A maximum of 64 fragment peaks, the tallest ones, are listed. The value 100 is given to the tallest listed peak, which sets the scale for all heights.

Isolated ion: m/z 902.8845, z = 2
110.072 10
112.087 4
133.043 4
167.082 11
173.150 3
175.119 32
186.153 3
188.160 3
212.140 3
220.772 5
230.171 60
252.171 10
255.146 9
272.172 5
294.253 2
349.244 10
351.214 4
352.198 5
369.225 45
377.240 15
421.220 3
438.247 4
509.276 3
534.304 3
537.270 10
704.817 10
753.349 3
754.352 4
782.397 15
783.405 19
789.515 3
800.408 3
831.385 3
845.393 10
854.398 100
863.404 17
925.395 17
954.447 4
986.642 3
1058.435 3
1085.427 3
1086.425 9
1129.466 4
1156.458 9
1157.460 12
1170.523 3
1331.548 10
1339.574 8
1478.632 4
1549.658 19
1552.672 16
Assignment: [TMT6plex]-FC[Carbamidomethyl]SEGDC[Carbamidomethyl]AIS[Phospho]PPR (prob. 99%)
Mass error: +1.1 ppm
Matched intensity: 48%
Bonds covered: 9 of 12
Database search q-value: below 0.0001
Protein: PH and SEC7 domain-containing protein 1 (Psd, Q5DTT2)
Residues: 8-20
Peaks accounted for: y1+ at 175.12; y2+ at 272.17; y3+ at 369.23; b1+ at 377.24; b2+ at 537.27; b4+ at 753.35; b6+ at 925.40; b7+ at 1085.43; b8+ at 1156.46; y2-NH3+ at 255.15; y3-H2O+ at 351.21; y3-NH3+ at 352.20; y4-H3PO4+ at 438.25; y7-H3PO4+ at 782.40; y9-H3PO4+ at 954.45; y11-H3PO4+ at 1170.52; a1+ at 349.24; a2+ at 509.28; immonium R-NH3 at 112.09; immonium C(cam) at 133.04; tag ion at 230.17; b8+ isotope at 1157.46

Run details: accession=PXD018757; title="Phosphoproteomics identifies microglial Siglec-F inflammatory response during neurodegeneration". The sample was prepared from Mus musculus. The sample: method: TMT labelled, phosphopeptide enrichment, LC-MS/MS. Digestion was done with trypsin. Fragmented by HCD.